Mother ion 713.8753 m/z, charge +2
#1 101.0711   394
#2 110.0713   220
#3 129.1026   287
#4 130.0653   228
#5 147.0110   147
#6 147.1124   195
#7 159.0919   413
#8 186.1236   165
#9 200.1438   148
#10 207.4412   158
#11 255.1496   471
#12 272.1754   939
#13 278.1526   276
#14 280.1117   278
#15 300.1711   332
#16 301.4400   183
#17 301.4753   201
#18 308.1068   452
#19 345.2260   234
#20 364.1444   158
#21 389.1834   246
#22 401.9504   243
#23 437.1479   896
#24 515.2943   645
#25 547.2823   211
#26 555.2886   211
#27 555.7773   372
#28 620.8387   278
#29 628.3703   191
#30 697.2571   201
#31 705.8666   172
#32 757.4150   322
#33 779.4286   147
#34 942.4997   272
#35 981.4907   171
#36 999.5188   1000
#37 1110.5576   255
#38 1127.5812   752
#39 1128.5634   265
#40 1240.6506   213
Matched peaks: y1 +K = 147.1124; y4 +PRD = 515.2943; y5 +L = 628.3703; y6 +E = 757.4150; y8 +GQ = 942.4997; y9 +G = 999.5188; y10 +Q = 1127.5812; y11 +L = 1240.6506; y11++ = 620.8387; b2 +WL = 300.1711; y1-H2O = 129.1026; y10-NH3 = 1110.5576; y10-H2O++ = 555.2886; y10-NH3++ = 555.7773; a2 = 272.1754; imm. Q = 101.0711; imm. W = 159.0919
Sequence: WLQGGQELPRDK, 0.99
Modifications: none; Formula: C63H99N19O19; Calculated monoisotopic mass: 1425.7365 Da; Error: -0.3 ppm; Intensity explained: 55%; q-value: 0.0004

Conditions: The sample was obtained from Sus scrofa domesticus. The digesting enzyme was trypsin. Instrument: Q Exactive HF, HCD.